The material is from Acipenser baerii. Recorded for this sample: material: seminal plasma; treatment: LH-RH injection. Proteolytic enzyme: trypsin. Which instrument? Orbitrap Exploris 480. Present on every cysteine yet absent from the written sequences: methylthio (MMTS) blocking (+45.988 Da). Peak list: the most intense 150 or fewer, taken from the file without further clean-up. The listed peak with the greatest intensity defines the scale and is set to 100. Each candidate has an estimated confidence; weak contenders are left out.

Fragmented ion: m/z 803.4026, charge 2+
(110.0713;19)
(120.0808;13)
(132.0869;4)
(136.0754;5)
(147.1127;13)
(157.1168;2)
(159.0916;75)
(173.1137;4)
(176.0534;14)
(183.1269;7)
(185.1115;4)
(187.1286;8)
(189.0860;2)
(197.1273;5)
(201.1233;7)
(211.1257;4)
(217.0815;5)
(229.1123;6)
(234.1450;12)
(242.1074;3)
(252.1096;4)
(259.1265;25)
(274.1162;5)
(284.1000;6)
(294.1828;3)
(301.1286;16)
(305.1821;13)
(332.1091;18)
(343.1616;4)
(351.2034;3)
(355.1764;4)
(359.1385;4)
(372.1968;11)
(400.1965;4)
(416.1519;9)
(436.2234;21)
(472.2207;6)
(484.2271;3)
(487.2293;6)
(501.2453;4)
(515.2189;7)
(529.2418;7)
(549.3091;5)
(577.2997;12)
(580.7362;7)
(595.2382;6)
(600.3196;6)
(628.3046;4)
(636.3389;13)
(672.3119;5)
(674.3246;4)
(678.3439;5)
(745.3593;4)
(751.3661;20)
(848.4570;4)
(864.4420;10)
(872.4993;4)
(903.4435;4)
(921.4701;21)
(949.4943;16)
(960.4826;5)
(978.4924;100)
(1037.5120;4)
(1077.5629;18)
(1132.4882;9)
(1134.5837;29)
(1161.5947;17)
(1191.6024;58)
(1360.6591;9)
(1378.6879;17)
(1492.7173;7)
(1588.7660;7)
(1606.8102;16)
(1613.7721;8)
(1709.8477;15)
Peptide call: IN(deam)WGGVGGIDSIMASK
Posterior probability: 0.95
Chemical formula: C70H112N18O23S | Monoisotopic mass: 1604.7868 Da | Precursor mass error: +2.4 ppm | Matched intensity: 56% | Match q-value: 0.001 | Protein: Uncharacterized protein (EOD39_20582, A0A444UV08) | Position in protein: 83-98 | Precursor neutral mass: 1604.791 Da | Order not shown by the fragments: N2-W3
Peak annotations: 147.1127 = y1, 234.1450 = y2, 305.1821 = y3, 436.2234 = y4, 549.3091 = y5, 636.3389 = y6, 751.3661 = y7, 864.4420 = y8, 921.4701 = y9, 978.4924 = y10, 1077.5629 = y11, 1134.5837 = y12, 1191.6024 = y13, 1492.7173 = y15, 472.2207 = b4, 529.2418 = b5, 628.3046 = b6, 960.4826 = y10-H2O, 1360.6591 = y14-NH3, 201.1233 = a2, 501.2453 = a5, 301.1286 = int. WGG, 343.1616 = int. GGID, 400.1965 = int. WGGV, 159.0916 = immonium W